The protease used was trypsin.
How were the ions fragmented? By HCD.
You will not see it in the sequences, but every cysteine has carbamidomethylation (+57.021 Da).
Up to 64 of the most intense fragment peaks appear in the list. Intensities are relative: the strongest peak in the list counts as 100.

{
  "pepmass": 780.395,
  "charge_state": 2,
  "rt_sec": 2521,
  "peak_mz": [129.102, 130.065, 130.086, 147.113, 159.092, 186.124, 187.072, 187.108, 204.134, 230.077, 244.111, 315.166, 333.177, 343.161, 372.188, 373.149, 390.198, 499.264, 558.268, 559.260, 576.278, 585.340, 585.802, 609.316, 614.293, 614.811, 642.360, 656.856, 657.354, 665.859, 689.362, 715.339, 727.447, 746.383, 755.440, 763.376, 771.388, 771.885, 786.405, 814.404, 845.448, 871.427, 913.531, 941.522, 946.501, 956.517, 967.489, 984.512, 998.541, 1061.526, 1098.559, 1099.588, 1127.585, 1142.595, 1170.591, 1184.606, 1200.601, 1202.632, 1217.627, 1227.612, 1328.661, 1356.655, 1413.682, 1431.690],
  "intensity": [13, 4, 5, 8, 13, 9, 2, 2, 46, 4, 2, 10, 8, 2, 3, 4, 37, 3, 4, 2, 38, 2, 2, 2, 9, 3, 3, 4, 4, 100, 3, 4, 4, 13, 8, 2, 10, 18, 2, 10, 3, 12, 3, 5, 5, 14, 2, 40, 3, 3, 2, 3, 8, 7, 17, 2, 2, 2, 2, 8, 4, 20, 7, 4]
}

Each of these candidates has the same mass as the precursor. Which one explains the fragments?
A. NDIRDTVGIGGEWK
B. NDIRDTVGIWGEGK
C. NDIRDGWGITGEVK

B.

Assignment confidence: almost certain, 99%
Fragment assignments: {"y12++": 665.859, "y2+": 204.134, "b9+": 984.512, "y5+": 576.278, "y4+": 390.198, "b12+": 1356.655, "precursor-NH3++": 771.885, "b10+": 1170.591, "a9+": 956.517, "y1-H2O+": 129.102, "imm W": 159.092, "y7+": 746.383, "b8+": 871.427, "a3+": 315.166, "precursor-H2O++": 771.388, "b7+": 814.404, "b5+": 614.293, "y2-H2O+": 186.124, "b11+": 1227.612, "y3+": 333.177, "y1+": 147.113, "a10+": 1142.595, "b13+": 1413.682, "y1-NH3+": 130.086, "y9+": 946.501, "y5-H2O+": 558.268, "y12-H2O++ 13C": 657.354, "internal WGE": 373.149, "a12+": 1328.661, "b2+": 230.077, "y12-H2O++": 656.856, "b6+": 715.339, "y10+": 1061.526, "b4+": 499.264, "y6+": 689.362, "y8+": 845.448, "y4-H2O+": 372.188, "b9-NH3+": 967.489, "y11-NH3+": 1200.601, "y11++": 609.316, "y2-NH3+": 187.108, "b10++": 585.802, "b3+": 343.161, "internal GE": 187.072, "y11+": 1217.627}